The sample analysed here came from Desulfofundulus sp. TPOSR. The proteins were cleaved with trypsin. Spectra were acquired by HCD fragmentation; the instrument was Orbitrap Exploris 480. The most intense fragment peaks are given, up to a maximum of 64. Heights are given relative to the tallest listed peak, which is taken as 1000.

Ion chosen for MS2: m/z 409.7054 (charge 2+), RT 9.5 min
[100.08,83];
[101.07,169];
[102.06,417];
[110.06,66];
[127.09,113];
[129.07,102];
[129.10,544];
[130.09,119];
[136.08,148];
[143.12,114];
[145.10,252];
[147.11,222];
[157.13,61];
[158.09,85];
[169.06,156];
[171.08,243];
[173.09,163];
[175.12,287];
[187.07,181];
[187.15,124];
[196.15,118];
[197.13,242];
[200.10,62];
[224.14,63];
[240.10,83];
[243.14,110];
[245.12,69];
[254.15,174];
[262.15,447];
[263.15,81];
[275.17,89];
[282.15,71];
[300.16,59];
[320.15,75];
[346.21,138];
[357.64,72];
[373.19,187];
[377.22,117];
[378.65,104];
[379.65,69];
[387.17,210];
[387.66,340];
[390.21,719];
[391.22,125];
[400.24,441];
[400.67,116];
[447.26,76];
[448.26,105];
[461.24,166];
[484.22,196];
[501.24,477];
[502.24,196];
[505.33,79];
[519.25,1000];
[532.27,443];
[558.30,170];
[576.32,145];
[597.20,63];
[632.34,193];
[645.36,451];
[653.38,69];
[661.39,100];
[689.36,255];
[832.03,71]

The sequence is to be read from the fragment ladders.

The precursor appears at m/z 409.7054 with charge 2+; its neutral mass is 817.396 Da.

y series (read from the C-terminus; start 19.018, water plus a proton):
y1 175.12: +156.10 = R
y2 262.15: +87.03 = S
y3 390.21: +128.06 = Q
y4 519.25: +129.04 = E
y5 632.34: +113.09 = L/I
y6 689.36: +57.02 = G
Mass difference, last y ion to MH+: 129.04 = E

b series, read from the N-terminus, starting from a proton (1.007):
b(n) 187.07: +186.06 = perhaps W, or A + D, or E + G (order unknown)
b(n) 300.16: +113.09 = L/I

Peptide matched to the spectrum: EGLEQSR, computed mass 817.393 Da. Note that the steps do not separate L from I.

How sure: very high, 99%
Identified fragments:
- y1, 175.12
- y2, 262.15
- y3, 390.21
- y4, 519.25
- y5, 632.34
- y6, 689.36
- b2, 187.07
- b3, 300.16
- y1-NH3, 158.09
- y2-NH3, 245.12
- y3-NH3, 373.19
- y4-H2O, 501.24
- b2-H2O, 169.06
- b3-H2O, 282.15
- a1, 102.06
- imm(Q), 101.07